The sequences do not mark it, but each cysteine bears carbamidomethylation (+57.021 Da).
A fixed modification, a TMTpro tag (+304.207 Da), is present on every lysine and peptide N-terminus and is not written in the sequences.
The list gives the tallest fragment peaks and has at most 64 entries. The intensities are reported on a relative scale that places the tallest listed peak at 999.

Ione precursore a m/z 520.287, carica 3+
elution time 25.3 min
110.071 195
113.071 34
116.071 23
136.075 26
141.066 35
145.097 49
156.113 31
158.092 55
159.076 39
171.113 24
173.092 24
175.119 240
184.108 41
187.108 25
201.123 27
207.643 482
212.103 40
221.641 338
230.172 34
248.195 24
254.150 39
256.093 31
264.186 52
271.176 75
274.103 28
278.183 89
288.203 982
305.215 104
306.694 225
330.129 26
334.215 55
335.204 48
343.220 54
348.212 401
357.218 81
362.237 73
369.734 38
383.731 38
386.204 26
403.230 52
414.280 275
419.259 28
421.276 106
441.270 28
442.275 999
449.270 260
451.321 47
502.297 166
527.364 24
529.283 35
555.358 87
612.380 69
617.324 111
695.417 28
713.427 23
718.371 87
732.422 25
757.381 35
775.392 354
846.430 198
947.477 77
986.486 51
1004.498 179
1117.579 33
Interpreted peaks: y1 175.119, y2 288.203, y3 403.230, y4 502.297, y5 617.324, y6 718.371, y7 775.392, y8 846.430, y9 947.477, y10 1004.498, y11 1117.579, b1 442.275, b1++ 221.641, b2 555.358, b2++ 278.183, b3 612.380, b3++ 306.694, b4 713.427, b4++ 357.218, b8++ 529.283, y1-NH3 158.092, y2-NH3 271.176, y3-NH3 386.204, y7-H2O 757.381, y10-H2O 986.486, b4-H2O 695.417, b4-H2O++ 348.212, b5-H2O++ 383.731, a1 414.280, a2 527.364, int GT-H2O 141.066, int TA-CO 145.097, int GT 159.076, int LG 171.113, int TA 173.092, int GTD-H2O 256.093, int GTD 274.103, int DVD 330.129, H immonium 110.071, tag ion 305.215
Peptide call: HLGTAGTDVDLR, probability 99%
Modifications: only the fixed ones | Formula: C60[13C]7H112N18[15N]2O22 | Calculated mass: 1557.8436 Da | Share of listed intensity explained: 78% | Bonds covered: 11 of 11 | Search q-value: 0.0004 | Protein: FH1/FH2 domain-containing protein 1 (FHOD1, Q9Y613) | Taxon: Homo sapiens | Residues whose order the peaks leave open: none

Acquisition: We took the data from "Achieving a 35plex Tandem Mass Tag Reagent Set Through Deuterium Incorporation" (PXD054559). The analysed material came from Homo sapiens. Recorded for this sample: material: cells. The digestion used trypsin. Fragmentation | HCD.